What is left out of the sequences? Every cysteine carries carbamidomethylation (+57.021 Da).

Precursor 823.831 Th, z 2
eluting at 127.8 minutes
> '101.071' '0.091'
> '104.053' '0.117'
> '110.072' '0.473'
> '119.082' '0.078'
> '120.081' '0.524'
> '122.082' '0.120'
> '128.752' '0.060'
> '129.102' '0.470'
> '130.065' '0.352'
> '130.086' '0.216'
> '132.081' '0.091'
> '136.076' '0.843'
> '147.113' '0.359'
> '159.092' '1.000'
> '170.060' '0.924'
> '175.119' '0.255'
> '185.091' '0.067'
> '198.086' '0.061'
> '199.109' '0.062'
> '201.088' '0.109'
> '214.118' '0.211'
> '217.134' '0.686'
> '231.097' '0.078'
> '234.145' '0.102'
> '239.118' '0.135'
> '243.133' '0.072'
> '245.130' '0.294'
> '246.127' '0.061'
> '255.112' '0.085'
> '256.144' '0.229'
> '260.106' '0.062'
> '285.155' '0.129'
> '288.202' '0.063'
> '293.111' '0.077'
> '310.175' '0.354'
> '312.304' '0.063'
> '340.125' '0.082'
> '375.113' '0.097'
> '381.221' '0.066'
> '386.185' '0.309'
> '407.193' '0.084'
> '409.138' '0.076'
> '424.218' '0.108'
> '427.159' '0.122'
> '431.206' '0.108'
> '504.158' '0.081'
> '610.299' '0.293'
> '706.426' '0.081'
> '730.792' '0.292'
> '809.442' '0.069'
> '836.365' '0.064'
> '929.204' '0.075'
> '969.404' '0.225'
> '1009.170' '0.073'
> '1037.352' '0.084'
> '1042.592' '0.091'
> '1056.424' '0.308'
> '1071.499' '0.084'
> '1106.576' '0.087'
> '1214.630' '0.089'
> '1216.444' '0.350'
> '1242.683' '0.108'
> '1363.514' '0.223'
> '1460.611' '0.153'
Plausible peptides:
* WPFCSDEDWNYK	0.99
Formula: C76H95N17O23S; Intensity explained: 55%; Backbone bonds with an ion: 9 of 11; Protein match: Fibrinogen alpha chain (FGA, P02671); Protein positions: 52-63; Precursor neutral mass: 1645.647 Da; Termini: one end was not made by the enzyme; Order not shown by the fragments: D6-D8
Explained peaks:
> '101.071' '0.091' <none>
> '104.053' '0.117' <none>
> '110.072' '0.473' <none>
> '119.082' '0.078' <none>
> '120.081' '0.524' <imm F>
> '122.082' '0.120' <none>
> '128.752' '0.060' <none>
> '129.102' '0.470' <y1-H2O>
> '130.065' '0.352' <none>
> '130.086' '0.216' <y1-NH3>
> '132.081' '0.091' <none>
> '136.076' '0.843' <imm Y>
> '147.113' '0.359' <y1>
> '159.092' '1.000' <imm W>
> '170.060' '0.924' <none>
> '175.119' '0.255' <none>
> '185.091' '0.067' <none>
> '198.086' '0.061' <none>
> '199.109' '0.062' <none>
> '201.088' '0.109' <none>
> '214.118' '0.211' <none>
> '217.134' '0.686' <int(PF-CO)>
> '231.097' '0.078' <none>
> '234.145' '0.102' <none>
> '239.118' '0.135' <none>
> '243.133' '0.072' <none>
> '245.130' '0.294' <int(PF)>
> '246.127' '0.061' <none>
> '255.112' '0.085' <none>
> '256.144' '0.229' <a2>
> '260.106' '0.062' <none>
> '285.155' '0.129' <none>
> '288.202' '0.063' <none>
> '293.111' '0.077' <none>
> '310.175' '0.354' <y2>
> '312.304' '0.063' <none>
> '340.125' '0.082' <none>
> '375.113' '0.097' <none>
> '381.221' '0.066' <none>
> '386.185' '0.309' <none>
> '407.193' '0.084' <y3-NH3>
> '409.138' '0.076' <none>
> '424.218' '0.108' <y3>
> '427.159' '0.122' <none>
> '431.206' '0.108' <b3>
> '504.158' '0.081' <none>
> '610.299' '0.293' <y4>
> '706.426' '0.081' <none>
> '730.792' '0.292' <y11++>
> '809.442' '0.069' <none>
> '836.365' '0.064' <y6-H2O>
> '929.204' '0.075' <none>
> '969.404' '0.225' <y7>
> '1009.170' '0.073' <none>
> '1037.352' '0.084' <b8>
> '1042.592' '0.091' <none>
> '1056.424' '0.308' <y8>
> '1071.499' '0.084' <none>
> '1106.576' '0.087' <none>
> '1214.630' '0.089' <none>
> '1216.444' '0.350' <y9>
> '1242.683' '0.108' <none>
> '1363.514' '0.223' <y10>
> '1460.611' '0.153' <none>

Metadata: Sample organism: Homo sapiens. Peptides were generated by digestion with trypsin. Spectra from Q Exactive Plus, fragmentation method HCD.